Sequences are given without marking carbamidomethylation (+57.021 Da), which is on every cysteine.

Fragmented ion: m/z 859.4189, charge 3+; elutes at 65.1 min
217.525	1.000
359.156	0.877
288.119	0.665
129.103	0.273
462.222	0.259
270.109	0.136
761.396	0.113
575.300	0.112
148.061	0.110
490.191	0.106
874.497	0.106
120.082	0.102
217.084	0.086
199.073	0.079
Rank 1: (fo)-STAAMSTYTGIFTDQVLSVLKGEE
Reliability: 0.35
Not ruled out: something else (prob. 0.65)
Annotated peaks:
  148.061 y1
  462.222 y4
  575.300 y5
  761.396 y7
  874.497 y8
  217.084 b2
  288.119 b3
  359.156 b4
  490.191 b5
  199.073 b2-H2O
  270.109 b3-H2O
  120.082 immonium F

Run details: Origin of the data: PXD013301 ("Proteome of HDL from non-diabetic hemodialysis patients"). Sample source (organism): Homo sapiens. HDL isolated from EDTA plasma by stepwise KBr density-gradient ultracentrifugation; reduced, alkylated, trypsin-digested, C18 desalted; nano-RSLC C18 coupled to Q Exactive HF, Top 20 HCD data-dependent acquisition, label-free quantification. Recorded for this sample: material: HDL from plasma; clinical group: hemodialysis, non-diabetic. Proteins were digested with trypsin.